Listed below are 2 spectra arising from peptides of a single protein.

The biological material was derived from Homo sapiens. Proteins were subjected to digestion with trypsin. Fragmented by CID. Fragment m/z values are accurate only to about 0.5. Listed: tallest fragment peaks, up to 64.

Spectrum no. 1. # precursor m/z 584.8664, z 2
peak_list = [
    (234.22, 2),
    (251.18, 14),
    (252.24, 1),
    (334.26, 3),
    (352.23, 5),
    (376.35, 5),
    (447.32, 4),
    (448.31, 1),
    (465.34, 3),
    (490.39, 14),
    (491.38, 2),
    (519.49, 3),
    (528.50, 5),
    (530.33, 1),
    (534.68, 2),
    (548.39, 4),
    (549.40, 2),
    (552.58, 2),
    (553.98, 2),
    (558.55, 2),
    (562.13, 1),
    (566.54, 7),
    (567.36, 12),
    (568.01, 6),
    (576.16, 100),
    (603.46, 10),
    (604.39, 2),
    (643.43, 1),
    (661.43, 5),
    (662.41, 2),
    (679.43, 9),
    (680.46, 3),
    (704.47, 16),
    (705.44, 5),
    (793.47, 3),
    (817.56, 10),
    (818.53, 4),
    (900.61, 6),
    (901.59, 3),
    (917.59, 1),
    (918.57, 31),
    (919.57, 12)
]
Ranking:
  LHTLTLNK(+229.16) (confidence 99%)
Matched peaks: 251.18 b2, 334.26 b3-H2O, 352.23 b3, 376.35 y1, 447.32 b4-H2O, 465.34 b4, 490.39 y2, 491.38 y2 13C, 528.50 y7++, 548.39 b5-H2O, 549.40 b5-H2O 13C, 576.16 p-H2O++, 603.46 y3, 604.39 y3 13C, 661.43 b6-H2O, 679.43 b6, 680.46 b6 13C, 704.47 y4, 705.44 y4 13C, 793.47 b7, 817.56 y5, 818.53 y5 13C, 900.61 y6-H2O, 918.57 y6, 919.57 y6 13C

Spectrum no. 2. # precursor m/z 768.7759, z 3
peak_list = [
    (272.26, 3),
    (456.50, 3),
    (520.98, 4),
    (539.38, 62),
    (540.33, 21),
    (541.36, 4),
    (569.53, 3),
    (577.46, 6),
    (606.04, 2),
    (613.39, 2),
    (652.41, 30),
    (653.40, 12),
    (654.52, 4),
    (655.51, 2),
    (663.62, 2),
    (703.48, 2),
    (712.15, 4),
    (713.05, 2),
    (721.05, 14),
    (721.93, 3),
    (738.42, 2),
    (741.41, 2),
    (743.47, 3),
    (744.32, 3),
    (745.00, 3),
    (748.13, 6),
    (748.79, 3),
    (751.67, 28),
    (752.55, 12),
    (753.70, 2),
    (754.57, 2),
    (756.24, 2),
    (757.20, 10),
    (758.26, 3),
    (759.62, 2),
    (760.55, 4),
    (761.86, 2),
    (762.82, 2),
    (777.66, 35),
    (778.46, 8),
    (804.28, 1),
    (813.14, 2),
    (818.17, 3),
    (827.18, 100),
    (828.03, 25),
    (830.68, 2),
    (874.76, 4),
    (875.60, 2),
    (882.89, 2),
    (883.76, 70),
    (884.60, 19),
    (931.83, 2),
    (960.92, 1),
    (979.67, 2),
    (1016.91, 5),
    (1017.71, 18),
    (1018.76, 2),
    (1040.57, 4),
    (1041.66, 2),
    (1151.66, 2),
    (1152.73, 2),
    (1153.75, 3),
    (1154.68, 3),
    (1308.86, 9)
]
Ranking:
  (+229.16)-LILDNNQLGDDLVLPGLPR (confidence 99%)
Matched peaks: 272.26 y2, 456.50 b2, 539.38 y5, 540.33 y5 13C, 569.53 b3, 606.04 b9++, 652.41 y6, 653.40 y6 13C, 721.05 b11++, 745.00 y14-H2O++, 751.67 y7, 752.55 y7 13C, 777.66 b12++, 818.17 b13-H2O++, 827.18 b13++, 883.76 b14++, 979.67 y9, 1040.57 b7, 1041.66 b7 13C, 1151.66 y11, 1153.75 b8, 1154.68 b8 13C

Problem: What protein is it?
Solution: Leucine-rich melanocyte differentiation-associated protein (LRMDA, Q9H2I8).

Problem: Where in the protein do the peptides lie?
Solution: LILDNNQLGDDLVLPGLPR (30-48), LHTLTLNK (49-56).

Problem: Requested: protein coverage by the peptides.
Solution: 27 of 198 residues; coverage 14%.